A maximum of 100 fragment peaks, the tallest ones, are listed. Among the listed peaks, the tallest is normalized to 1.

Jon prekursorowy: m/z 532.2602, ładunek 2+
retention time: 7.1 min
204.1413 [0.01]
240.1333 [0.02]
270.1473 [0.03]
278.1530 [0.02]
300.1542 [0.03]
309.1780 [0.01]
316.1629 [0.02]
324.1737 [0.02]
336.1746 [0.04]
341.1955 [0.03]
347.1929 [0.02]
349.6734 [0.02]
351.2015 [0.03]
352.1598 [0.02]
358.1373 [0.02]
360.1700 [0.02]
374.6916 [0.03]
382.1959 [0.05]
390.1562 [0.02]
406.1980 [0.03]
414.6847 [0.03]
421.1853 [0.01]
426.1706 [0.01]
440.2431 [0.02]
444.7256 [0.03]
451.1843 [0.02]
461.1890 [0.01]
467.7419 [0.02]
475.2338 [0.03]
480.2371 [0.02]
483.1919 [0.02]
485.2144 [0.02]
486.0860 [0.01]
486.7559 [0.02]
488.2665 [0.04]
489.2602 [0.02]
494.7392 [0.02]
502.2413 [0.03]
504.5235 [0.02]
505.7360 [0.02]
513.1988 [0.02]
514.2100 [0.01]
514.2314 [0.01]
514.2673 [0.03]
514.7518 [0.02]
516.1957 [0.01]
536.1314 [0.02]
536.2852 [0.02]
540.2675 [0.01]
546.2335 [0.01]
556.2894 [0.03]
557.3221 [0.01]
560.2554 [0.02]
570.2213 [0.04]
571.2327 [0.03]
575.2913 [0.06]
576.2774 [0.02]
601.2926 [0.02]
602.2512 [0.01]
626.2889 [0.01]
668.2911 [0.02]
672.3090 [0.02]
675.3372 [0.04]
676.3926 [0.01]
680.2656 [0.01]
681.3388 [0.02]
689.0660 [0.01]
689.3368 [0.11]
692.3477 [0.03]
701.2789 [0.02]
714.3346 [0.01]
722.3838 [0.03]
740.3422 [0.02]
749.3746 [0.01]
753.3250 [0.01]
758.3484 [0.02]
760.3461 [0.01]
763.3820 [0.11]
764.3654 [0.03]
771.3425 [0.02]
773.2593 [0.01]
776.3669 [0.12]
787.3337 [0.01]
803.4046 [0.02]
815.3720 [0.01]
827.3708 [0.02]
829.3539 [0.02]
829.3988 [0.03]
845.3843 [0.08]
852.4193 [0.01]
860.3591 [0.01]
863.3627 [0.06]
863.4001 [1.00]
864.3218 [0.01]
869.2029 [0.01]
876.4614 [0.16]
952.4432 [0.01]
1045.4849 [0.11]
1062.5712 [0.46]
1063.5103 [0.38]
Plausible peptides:
- SISSNSHGFK - 0.99
Mods: none | Molecular formula: C45H70N14O16 | Matched intensity: 43% | Cleavages seen: 6 of 9 | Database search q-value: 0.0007 | From protein: ATP-dependent permease PDR15 (PDR15, Q04182) | Species: Saccharomyces cerevisiae
Peak labels: 270.15 b3-H2O, 351.20 y3, 426.17 int(SNSH), 480.24 y9-NH3^2+, 488.27 y4, 575.29 y5, 672.31 y6-NH3, 689.34 y6, 758.35 y7-H2O, 776.37 y7, 845.38 y8-H2O, 863.40 y8, 1063.51 prec

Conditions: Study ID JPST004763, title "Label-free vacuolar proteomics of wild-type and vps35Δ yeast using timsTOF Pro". Organism(s): Saccharomyces cerevisiae. Sample details: strain: BY4741; material: isolated vacuoles; genotype: wild type; time: stationary phase. For digestion, trypsin was used. Recorded on timsTOF Pro.